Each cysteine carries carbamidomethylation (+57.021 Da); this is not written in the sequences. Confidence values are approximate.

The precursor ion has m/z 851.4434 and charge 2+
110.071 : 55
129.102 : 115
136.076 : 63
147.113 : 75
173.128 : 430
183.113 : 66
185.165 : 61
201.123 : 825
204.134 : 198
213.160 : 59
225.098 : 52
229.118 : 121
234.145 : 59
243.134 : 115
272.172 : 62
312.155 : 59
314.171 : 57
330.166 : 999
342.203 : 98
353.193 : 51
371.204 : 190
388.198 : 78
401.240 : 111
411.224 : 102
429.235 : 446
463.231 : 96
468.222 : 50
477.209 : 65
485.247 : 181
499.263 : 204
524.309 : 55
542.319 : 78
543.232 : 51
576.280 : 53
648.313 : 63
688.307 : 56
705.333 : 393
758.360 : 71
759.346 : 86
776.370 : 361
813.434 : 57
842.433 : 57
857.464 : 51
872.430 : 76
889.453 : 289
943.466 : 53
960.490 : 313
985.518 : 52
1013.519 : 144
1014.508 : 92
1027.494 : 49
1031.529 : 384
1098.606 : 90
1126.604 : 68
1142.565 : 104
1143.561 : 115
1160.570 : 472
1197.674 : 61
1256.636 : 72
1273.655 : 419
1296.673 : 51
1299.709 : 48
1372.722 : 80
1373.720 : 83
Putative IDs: no confident match
Observed mass: 1700.872 Da

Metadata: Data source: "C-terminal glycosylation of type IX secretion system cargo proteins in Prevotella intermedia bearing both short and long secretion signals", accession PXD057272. The origin of the sample is Prevotella intermedia ATCC 25611 = DSM 20706. Sample conditions: strain: ATCC 25611; medium: brain-heart infusion and tryptic soy broth with hemin, vitamin K and cysteine; time: 24 h growth. Digestion enzyme: trypsin. The instrument in this experiment was Orbitrap Fusion Lumos.